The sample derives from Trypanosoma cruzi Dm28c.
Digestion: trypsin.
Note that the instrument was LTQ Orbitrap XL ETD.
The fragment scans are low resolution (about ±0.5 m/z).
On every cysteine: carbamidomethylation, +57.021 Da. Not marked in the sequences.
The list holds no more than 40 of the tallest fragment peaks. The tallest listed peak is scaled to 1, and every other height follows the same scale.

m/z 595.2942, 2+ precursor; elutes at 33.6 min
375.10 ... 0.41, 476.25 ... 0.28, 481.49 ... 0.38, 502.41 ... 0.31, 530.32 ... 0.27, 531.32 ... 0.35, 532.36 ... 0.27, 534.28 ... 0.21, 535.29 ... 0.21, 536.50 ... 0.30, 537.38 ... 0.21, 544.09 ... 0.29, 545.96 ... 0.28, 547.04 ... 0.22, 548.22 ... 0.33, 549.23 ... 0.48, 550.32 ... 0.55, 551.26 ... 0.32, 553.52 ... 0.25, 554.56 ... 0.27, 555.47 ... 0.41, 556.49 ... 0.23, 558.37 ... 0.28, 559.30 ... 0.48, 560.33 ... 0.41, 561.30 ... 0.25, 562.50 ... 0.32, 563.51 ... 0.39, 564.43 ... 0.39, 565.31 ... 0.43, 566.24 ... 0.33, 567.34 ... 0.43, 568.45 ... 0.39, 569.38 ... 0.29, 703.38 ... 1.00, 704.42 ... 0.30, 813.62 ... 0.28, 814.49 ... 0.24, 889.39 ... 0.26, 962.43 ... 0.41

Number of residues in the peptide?
11 residues in total.

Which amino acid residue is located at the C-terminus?
Arginine, written R.

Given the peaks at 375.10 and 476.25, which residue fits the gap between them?
They sit 101.15 apart, and that matches threonine (T) (residue mass 101.05).

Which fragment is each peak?
375.10 y3, 476.25 y4, 703.38 y6, 889.39 y8, 502.41 y9²⁺, 704.42 y6 isotope

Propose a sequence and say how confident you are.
{"GENGEINTSLR": "99%"}